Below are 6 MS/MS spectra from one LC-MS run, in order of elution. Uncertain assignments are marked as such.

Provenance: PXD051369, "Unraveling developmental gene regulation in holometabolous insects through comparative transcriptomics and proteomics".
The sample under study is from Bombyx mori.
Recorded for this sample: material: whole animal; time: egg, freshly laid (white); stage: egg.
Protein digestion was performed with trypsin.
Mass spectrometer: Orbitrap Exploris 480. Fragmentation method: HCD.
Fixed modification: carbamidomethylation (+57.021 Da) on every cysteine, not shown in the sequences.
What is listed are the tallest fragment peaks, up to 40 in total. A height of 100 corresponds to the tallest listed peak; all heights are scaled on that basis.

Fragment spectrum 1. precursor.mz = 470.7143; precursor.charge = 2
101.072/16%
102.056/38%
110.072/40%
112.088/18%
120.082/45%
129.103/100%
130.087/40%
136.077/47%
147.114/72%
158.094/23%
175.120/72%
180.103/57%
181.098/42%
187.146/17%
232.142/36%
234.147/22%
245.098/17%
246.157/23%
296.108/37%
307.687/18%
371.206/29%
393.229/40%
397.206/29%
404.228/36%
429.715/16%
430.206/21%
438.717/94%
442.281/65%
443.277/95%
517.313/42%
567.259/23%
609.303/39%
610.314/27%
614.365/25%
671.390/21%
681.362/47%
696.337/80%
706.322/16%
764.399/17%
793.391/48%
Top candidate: M[Oxidation]PSSEFAR (99%)
PTMs: oxidation on M1
Formula: C39H61N11O14S
Precursor mass error: +2.2 ppm
Share of listed intensity explained: 36%
Cleavages seen: 6 of 7
Precursor neutral mass: 939.414 Da
What each peak is:
101.072/16% (?)
102.056/38% (immonium E)
110.072/40% (?)
112.088/18% (immonium R-NH3)
120.082/45% (immonium F)
129.103/100% (?)
130.087/40% (?)
136.077/47% (?)
147.114/72% (?)
158.094/23% (y1-NH3+)
175.120/72% (y1+)
180.103/57% (?)
181.098/42% (b2-CH4SO+)
187.146/17% (?)
232.142/36% (?)
234.147/22% (?)
245.098/17% (b2+)
246.157/23% (y2+)
296.108/37% (?)
307.687/18% (?)
371.206/29% (?)
393.229/40% (y3+)
397.206/29% (?)
404.228/36% (?)
429.715/16% (?)
430.206/21% (?)
438.717/94% (precursor-CH4SO++)
442.281/65% (?)
443.277/95% (?)
517.313/42% (?)
567.259/23% (?)
609.303/39% (y5+)
610.314/27% (?)
614.365/25% (?)
671.390/21% (?)
681.362/47% (?)
696.337/80% (y6+)
706.322/16% (?)
764.399/17% (?)
793.391/48% (y7+)
Looks chimeric with: NNRPEEGPLQTR (3+, m/z 470.91): 404.228 is y3+, 517.313 is y4+, 614.365 is y5+, 671.390 is y6+

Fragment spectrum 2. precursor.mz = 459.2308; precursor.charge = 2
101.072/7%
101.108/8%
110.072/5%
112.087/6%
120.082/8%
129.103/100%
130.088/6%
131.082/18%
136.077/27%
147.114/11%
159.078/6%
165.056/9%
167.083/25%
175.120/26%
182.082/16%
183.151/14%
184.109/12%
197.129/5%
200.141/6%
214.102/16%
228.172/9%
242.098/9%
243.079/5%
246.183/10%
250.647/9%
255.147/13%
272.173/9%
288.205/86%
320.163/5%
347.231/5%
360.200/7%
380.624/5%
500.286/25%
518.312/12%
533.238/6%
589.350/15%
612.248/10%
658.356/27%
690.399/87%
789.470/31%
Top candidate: QMGTPDIR (99%)
PTMs: none
Formula: C37H64N12O13S
Precursor mass error: +3.7 ppm
Share of listed intensity explained: 29%
Cleavages seen: 4 of 7
Precursor neutral mass: 916.447 Da
What each peak is:
101.072/7% (a1+)
101.108/8% (?)
110.072/5% (?)
112.087/6% (immonium R-NH3)
120.082/8% (?)
129.103/100% (?)
130.088/6% (?)
131.082/18% (?)
136.077/27% (?)
147.114/11% (?)
159.078/6% (?)
165.056/9% (?)
167.083/25% (?)
175.120/26% (y1+)
182.082/16% (?)
183.151/14% (?)
184.109/12% (?)
197.129/5% (?)
200.141/6% (?)
214.102/16% (?)
228.172/9% (?)
242.098/9% (b2-H2O+)
243.079/5% (b2-NH3+)
246.183/10% (?)
250.647/9% (y4++)
255.147/13% (?)
272.173/9% (?)
288.205/86% (y2+)
320.163/5% (?)
347.231/5% (?)
360.200/7% (?)
380.624/5% (?)
500.286/25% (y4+)
518.312/12% (?)
533.238/6% (?)
589.350/15% (?)
612.248/10% (b6-H2O+)
658.356/27% (y6+)
690.399/87% (?)
789.470/31% (?)

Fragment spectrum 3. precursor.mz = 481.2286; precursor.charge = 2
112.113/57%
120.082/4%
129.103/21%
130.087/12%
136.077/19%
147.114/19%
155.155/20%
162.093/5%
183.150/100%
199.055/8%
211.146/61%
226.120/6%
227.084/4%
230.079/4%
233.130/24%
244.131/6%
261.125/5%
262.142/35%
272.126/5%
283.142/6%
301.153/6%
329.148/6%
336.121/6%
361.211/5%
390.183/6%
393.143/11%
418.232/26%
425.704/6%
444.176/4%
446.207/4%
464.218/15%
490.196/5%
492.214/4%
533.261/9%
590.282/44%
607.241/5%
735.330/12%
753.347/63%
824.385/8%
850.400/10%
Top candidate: NTMSFAYK (60%)
Precursor neutral mass: 960.443 Da
What each peak is:
112.113/57% (?)
120.082/4% (immonium F)
129.103/21% (y1-H2O+)
130.087/12% (y1-NH3+)
136.077/19% (immonium Y)
147.114/19% (y1+)
155.155/20% (?)
162.093/5% (?)
183.150/100% (?)
199.055/8% (?)
211.146/61% (?)
226.120/6% (?)
227.084/4% (?)
230.079/4% (?)
233.130/24% (?)
244.131/6% (?)
261.125/5% (?)
262.142/35% (?)
272.126/5% (?)
283.142/6% (?)
301.153/6% (?)
329.148/6% (?)
336.121/6% (?)
361.211/5% (?)
390.183/6% (?)
393.143/11% (?)
418.232/26% (?)
425.704/6% (?)
444.176/4% (?)
446.207/4% (?)
464.218/15% (?)
490.196/5% (?)
492.214/4% (?)
533.261/9% (?)
590.282/44% (?)
607.241/5% (?)
735.330/12% (?)
753.347/63% (?)
824.385/8% (?)
850.400/10% (?)

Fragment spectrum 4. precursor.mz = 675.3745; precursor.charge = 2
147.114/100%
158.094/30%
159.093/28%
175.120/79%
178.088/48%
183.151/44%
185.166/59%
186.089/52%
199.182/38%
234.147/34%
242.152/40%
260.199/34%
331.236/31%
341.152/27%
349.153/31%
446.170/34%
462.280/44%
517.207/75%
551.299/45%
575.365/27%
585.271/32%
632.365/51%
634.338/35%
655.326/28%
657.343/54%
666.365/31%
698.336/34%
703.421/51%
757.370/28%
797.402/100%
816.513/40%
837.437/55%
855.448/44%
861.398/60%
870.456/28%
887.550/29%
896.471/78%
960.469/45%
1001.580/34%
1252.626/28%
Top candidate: QGYNAIQIMAIK (90%)
PTMs: none
Formula: C60H100N16O17S
Precursor mass error: +12.7 ppm
Share of listed intensity explained: 39%
Cleavages seen: 10 of 11
Precursor neutral mass: 1348.734 Da
What each peak is:
147.114/100% (y1+)
158.094/30% (a2+)
159.093/28% (?)
175.120/79% (?)
178.088/48% (?)
183.151/44% (?)
185.166/59% (?)
186.089/52% (b2+)
199.182/38% (?)
234.147/34% (?)
242.152/40% (?)
260.199/34% (y2+)
331.236/31% (y3+)
341.152/27% (?)
349.153/31% (b3+)
446.170/34% (b4-NH3+)
462.280/44% (y4+)
517.207/75% (b5-NH3+)
551.299/45% (?)
575.365/27% (y5+)
585.271/32% (?)
632.365/51% (?)
634.338/35% (?)
655.326/28% (?)
657.343/54% (?)
666.365/31% (precursor-H2O++)
698.336/34% (?)
703.421/51% (y6+)
757.370/28% (b7-H2O+)
797.402/100% (?)
816.513/40% (y7+)
837.437/55% (?)
855.448/44% (?)
861.398/60% (?)
870.456/28% (b8-H2O+)
887.550/29% (y8+)
896.471/78% (?)
960.469/45% (?)
1001.580/34% (y9+)
1252.626/28% (?)
Looks chimeric with: IVSM[Oxidation]HALSPIVYM[Oxidation]NYVR (3+, m/z 675.69): 175.120 is y1+, 551.299 is y4+, 655.326 is b6+, 698.336 is y5+, 855.448 is b8+, 861.398 is y6+, 960.469 is y7+

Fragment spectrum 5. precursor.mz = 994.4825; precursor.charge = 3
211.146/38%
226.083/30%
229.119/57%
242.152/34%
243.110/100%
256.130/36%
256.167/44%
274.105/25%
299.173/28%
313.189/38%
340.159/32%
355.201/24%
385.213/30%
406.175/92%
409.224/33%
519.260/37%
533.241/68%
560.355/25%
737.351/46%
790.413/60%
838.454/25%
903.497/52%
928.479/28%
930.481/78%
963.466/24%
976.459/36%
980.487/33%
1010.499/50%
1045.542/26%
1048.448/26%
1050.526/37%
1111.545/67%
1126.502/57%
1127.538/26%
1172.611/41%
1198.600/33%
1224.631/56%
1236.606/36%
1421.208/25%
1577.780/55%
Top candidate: SVSVETPGGQPNTLNTYWM[Oxidation]LSDVNLSR (60%)
Precursor neutral mass: 2980.426 Da
What each peak is:
211.146/38% (?)
226.083/30% (?)
229.119/57% (?)
242.152/34% (?)
243.110/100% (?)
256.130/36% (b3-H2O+)
256.167/44% (?)
274.105/25% (?)
299.173/28% (?)
313.189/38% (?)
340.159/32% (?)
355.201/24% (b4-H2O+)
385.213/30% (?)
406.175/92% (?)
409.224/33% (?)
519.260/37% (?)
533.241/68% (?)
560.355/25% (?)
737.351/46% (?)
790.413/60% (y7+)
838.454/25% (?)
903.497/52% (y8+)
928.479/28% (?)
930.481/78% (?)
963.466/24% (y16-NH3++)
976.459/36% (?)
980.487/33% (?)
1010.499/50% (?)
1045.542/26% (?)
1048.448/26% (?)
1050.526/37% (y9+)
1111.545/67% (?)
1126.502/57% (?)
1127.538/26% (?)
1172.611/41% (y10-CH4SO+)
1198.600/33% (?)
1224.631/56% (?)
1236.606/36% (y10+)
1421.208/25% (?)
1577.780/55% (?)

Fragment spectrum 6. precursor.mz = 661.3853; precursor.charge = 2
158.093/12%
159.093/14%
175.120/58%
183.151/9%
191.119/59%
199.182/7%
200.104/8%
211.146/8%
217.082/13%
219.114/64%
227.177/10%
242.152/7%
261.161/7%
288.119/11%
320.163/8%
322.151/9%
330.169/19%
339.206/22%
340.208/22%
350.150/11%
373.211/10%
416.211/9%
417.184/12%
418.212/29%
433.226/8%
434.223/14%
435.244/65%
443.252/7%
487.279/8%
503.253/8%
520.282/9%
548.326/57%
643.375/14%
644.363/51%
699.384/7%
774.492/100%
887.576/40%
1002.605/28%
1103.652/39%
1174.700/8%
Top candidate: FATDILLLPYR (99%)
PTMs: none
Formula: C64H100N14O16
Precursor mass error: +9.0 ppm
Share of listed intensity explained: 66%
Cleavages seen: 7 of 10
Precursor neutral mass: 1320.756 Da
What each peak is:
158.093/12% (y1-NH3+)
159.093/14% (?)
175.120/58% (y1+)
183.151/9% (LP-CO internal)
191.119/59% (a2+)
199.182/7% (IL-CO internal)
200.104/8% (?)
211.146/8% (LP internal)
217.082/13% (TD internal)
219.114/64% (b2+)
227.177/10% (IL internal)
242.152/7% (?)
261.161/7% (?)
288.119/11% (ATD internal)
320.163/8% (b3+)
322.151/9% (?)
330.169/19% (TDI internal)
339.206/22% (?)
340.208/22% (?)
350.150/11% (?)
373.211/10% (?)
416.211/9% (?)
417.184/12% (b4-H2O+)
418.212/29% (y3-NH3+)
433.226/8% (?)
434.223/14% (?)
435.244/65% (?)
443.252/7% (TDIL internal)
487.279/8% (?)
503.253/8% (?)
520.282/9% (?)
548.326/57% (y4+)
643.375/14% (?)
644.363/51% (?)
699.384/7% (?)
774.492/100% (y6+)
887.576/40% (y7+)
1002.605/28% (y8+)
1103.652/39% (y9+)
1174.700/8% (y10+)